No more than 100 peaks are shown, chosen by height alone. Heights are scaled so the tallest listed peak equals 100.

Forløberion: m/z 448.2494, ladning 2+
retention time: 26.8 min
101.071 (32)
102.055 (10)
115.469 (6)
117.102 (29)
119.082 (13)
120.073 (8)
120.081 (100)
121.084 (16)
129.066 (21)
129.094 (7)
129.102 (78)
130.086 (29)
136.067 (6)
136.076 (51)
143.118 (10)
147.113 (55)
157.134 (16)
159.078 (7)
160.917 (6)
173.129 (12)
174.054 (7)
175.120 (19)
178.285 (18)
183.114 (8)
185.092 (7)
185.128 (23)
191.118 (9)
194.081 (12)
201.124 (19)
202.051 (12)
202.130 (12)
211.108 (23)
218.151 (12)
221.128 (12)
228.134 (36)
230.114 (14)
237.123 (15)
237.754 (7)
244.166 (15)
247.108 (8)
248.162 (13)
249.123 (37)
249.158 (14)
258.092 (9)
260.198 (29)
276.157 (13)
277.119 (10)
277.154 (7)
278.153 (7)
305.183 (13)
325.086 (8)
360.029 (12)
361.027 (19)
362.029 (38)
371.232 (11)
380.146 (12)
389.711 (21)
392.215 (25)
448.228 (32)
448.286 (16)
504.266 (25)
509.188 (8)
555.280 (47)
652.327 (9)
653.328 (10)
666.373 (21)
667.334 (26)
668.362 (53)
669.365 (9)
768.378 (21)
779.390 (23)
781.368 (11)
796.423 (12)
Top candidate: VQIYSGTK, almost certain
Theoretical neutral mass: 894.4811 Da | Precursor error: +3.5 ppm | Share of listed intensity explained: 37% | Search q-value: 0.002 | Specificity: one end was not made by the enzyme | Order not fixed by the main ion series: none
Fragment assignments:
| m/z | ion |
|---|---|
| 101.071 | imm. Q |
| 129.102 | y1-H2O+ |
| 130.086 | y1-NH3+ |
| 136.076 | imm. Y |
| 147.113 | y1+ |
| 211.108 | b2-NH3+ |
| 228.134 | b2+ |
| 248.162 | y2+ |
| 305.183 | y3+ |
| 389.711 | y7-H2O++ |
| 392.215 | y4+ |
| 555.280 | y5+ |
| 668.362 | y6+ |
| 669.365 | y6+ iso1 |
| 779.390 | y7-NH3+ |
| 796.423 | y7+ |

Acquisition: The protease used was trypsin. The measurements were made on Orbitrap Fusion Lumos.